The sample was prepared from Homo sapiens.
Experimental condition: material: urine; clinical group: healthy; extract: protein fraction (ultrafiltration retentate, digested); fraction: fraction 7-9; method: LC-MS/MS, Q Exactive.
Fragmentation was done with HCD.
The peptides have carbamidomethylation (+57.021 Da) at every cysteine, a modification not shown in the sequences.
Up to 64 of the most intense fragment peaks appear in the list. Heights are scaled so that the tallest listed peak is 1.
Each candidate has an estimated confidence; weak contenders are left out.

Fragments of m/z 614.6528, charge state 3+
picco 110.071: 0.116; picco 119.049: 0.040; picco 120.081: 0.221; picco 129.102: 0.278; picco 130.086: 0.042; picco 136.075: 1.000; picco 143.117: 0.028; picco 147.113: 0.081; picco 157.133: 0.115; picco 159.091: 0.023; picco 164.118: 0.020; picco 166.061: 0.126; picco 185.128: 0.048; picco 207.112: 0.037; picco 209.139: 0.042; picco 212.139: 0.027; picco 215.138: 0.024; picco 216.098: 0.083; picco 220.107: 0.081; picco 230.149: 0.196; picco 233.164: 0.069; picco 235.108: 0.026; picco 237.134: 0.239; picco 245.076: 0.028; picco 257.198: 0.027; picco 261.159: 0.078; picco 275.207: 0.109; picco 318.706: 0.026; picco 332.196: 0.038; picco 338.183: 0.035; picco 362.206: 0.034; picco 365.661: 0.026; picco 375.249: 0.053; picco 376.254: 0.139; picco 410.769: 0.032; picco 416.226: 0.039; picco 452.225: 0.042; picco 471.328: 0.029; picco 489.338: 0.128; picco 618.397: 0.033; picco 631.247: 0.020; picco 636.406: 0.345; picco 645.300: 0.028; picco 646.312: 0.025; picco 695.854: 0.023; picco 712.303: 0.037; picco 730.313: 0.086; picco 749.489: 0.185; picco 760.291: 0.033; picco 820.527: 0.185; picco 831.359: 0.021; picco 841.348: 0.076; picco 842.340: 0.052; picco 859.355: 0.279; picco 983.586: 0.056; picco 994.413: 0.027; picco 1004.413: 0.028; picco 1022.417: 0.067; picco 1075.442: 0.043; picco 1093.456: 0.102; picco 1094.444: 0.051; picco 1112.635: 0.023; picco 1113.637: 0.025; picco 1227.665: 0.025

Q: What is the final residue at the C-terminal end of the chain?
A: Lysine (K).

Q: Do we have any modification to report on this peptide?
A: Nope.

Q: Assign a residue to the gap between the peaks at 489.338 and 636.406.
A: With a residue mass of 147.068, phenylalanine (F) matches the gap of 147.068.

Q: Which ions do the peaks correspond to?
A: 136.075 = imm(Y) | 636.406 = y5 | 859.355 = b7 | 129.102 = y1-18 | 237.134 = b2 | 120.081 = imm(F) | 230.149 = TK internal | 820.527 = y7 | 749.489 = y6 | 376.254 = y3 | 489.338 = y4 | 110.071 = imm(H) | 157.133 = AI-28 internal | 275.207 = y2 | 1093.456 = b9 | 730.313 = b6 | 216.098 = TN internal | 147.113 = y1 | 261.159 = IF internal | 841.348 = b7-18 | 233.164 = IF-28 internal | 1022.417 = b8 | 983.586 = y8 | 375.249 = y6^2 | 185.128 = AI internal | 1075.442 = b9-18 | 130.086 = y1-17 | 209.139 = a2 | 452.225 = b4 | 332.196 = AIF internal | 712.303 = b6-18 | 207.112 = YA-28 internal | 338.183 = b3 | 362.206 = FLT internal | 618.397 = y5-18 | 410.769 = y7^2 | 471.328 = y4-18 | 245.076 = DE internal | 1004.413 = b8-18 | 212.139 = TK-18 internal | 257.198 = y2-18 | 318.706 = y5^2 | 235.108 = YA internal | 365.661 = b6^2 | 1227.665 = y10 | 1113.637 = y9 iso1 | 215.138 = LT internal | 1112.635 = y9 | 831.359 = a7

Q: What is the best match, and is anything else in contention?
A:
1. VHTNYDEYAIFLTKK	confident, 99%

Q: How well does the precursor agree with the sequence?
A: Referenced to the computed m/z of 614.6526, the error is +0.3 ppm.